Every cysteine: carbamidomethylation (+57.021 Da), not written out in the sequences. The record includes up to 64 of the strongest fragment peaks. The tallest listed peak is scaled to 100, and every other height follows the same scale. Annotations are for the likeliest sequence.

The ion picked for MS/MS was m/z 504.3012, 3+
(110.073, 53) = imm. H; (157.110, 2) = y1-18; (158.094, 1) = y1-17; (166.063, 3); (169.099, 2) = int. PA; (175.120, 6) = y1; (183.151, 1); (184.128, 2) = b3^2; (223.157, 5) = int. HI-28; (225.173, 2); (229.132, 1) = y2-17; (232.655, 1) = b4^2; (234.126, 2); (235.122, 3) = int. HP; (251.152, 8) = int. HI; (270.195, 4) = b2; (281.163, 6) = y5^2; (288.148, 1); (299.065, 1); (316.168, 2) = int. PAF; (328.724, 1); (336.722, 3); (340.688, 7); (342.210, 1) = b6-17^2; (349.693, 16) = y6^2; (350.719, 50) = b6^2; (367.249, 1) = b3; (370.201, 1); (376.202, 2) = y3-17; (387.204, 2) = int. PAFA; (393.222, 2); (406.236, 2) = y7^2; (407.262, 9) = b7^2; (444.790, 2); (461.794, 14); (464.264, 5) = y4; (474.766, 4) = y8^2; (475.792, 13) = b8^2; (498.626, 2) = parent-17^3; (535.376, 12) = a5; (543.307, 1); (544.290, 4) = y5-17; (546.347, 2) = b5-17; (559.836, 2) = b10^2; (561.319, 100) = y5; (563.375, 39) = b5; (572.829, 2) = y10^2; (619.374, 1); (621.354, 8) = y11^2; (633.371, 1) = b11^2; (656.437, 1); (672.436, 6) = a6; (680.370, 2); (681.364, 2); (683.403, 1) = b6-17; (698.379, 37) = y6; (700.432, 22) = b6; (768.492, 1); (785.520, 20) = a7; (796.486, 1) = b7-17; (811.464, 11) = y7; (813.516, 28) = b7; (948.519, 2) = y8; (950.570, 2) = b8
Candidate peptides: {"RLPPVHIHPAFAR": "99%"}
Modifications: none | Elemental formula: C71H111N23O14 | Monoisotopic mass: 1509.8681 Da | Mass error: +9.0 ppm | Share of listed intensity explained: 91% | Organism: Homo sapiens

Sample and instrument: The sample was taken from Homo sapiens. Proteins were proteolysed with trypsin. The method of fragmentation was HCD.